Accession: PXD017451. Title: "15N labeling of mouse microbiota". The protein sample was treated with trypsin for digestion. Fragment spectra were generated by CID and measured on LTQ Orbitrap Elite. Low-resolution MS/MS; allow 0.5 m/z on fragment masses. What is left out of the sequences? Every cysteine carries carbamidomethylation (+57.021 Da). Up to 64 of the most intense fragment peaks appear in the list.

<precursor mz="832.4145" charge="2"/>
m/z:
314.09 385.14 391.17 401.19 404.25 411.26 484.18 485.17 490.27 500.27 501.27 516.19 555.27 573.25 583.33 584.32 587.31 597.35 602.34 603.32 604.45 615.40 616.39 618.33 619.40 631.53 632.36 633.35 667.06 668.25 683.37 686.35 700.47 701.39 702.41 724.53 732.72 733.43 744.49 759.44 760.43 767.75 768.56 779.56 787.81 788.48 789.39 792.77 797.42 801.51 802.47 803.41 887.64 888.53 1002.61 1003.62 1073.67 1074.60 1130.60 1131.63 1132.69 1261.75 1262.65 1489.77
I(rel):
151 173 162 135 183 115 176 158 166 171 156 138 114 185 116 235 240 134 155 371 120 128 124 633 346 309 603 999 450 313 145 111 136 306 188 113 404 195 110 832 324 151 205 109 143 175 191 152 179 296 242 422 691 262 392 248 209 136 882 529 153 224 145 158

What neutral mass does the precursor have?
1662.814 Da [(m/z − 1.00728) × 2].

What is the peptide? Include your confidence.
{"EAMAMGADKGVLVTDR": 0.99}

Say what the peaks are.
391.17: y3 | 490.27: y4 | 603.32: y5 | 759.44: y7 | 887.64: y8 | 1002.61: y9 | 1073.67: y10 | 1130.60: y11 | 1261.75: y12 | 631.53: y12++ | 667.06: y13++ | 732.72: y14++ | 1489.77: b15 | 314.09: b3-H2O | 385.14: b4-H2O | 516.19: b5-H2O | 573.25: b6-H2O | 604.45: y5 isotope | 760.43: y7 isotope | 888.53: y8 isotope | 1003.62: y9 isotope | 1074.60: y10 isotope | 1131.63: y11 isotope | 1262.65: y12 isotope

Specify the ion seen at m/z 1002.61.
Peak m/z 1002.61 -> y9: the last 9 residues (DKGVLVTDR), charge 1+.